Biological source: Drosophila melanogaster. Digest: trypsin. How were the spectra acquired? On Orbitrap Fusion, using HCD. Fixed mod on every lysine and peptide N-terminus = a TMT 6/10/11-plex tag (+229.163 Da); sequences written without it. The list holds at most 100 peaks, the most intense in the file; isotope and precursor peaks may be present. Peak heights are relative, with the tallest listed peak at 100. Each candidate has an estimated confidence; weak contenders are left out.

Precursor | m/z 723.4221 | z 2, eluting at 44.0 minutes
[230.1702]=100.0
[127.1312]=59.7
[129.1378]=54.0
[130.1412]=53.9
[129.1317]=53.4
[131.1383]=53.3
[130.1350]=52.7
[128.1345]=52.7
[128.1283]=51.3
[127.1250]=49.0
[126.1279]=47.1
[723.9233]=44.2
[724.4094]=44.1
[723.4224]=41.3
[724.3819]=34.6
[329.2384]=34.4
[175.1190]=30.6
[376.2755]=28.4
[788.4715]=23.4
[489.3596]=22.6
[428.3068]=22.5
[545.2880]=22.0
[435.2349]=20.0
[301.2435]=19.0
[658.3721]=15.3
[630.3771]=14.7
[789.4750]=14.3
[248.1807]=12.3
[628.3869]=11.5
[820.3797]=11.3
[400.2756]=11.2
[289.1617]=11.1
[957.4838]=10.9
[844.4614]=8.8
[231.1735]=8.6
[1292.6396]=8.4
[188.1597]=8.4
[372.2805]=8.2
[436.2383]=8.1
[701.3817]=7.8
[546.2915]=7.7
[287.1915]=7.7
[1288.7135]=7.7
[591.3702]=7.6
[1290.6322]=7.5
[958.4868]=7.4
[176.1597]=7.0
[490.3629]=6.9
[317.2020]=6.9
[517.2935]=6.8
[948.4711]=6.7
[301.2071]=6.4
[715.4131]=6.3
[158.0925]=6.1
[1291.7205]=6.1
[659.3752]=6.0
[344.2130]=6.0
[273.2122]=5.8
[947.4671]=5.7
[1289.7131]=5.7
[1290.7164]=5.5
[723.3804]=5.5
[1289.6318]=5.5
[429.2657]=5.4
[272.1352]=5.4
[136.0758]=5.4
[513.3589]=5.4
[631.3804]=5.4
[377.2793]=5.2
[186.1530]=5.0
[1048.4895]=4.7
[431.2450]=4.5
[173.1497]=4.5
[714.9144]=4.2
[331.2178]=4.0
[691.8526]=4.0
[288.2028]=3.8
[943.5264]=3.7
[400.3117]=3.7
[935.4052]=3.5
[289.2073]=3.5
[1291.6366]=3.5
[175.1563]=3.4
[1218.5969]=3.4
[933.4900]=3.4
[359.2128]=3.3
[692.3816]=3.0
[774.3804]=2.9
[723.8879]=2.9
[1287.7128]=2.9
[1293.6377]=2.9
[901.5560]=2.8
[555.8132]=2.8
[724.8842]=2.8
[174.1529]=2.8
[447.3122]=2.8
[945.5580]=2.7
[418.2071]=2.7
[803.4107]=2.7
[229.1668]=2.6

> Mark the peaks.
tag reporter = 126.13, tag reporter = 127.13, tag reporter = 127.13, tag reporter = 128.13, tag reporter = 128.13, tag reporter = 129.13, tag reporter = 129.14, tag reporter = 130.14, tag reporter = 130.14, tag reporter = 131.14, intact tag = 230.17, intact tag isotope = 231.17, b1 = 317.20, y1 = 376.28, y1 isotope = 377.28, b2 = 431.25, y2 = 489.36, y2 isotope = 490.36, a3 = 517.29, b3 = 545.29, b3 isotope = 546.29, a4 = 630.38, a4 isotope = 631.38, b4 = 658.37, b4 isotope = 659.38, prec-NH3²⁺ = 714.91, prec-NH3²⁺ isotope = 715.41, prec²⁺ = 723.42, prec²⁺ isotope = 723.92, y5 = 788.47, y5 isotope = 789.48, y6 = 901.56, b7 = 957.48, b7 isotope = 958.49

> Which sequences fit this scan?
SNNLPSDIK
Chance of being right: 99%

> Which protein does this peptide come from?
Ferrochelatase, mitochondrial (FeCh, Q9V9S8), residues 172 to 180.

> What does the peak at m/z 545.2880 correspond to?
At m/z 545.2880 the ion is b3, which denotes the first 3 residues (SNN), charge 1+.

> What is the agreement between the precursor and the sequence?
Taking 723.4218 as the calculated m/z, the error equals +0.4 ppm.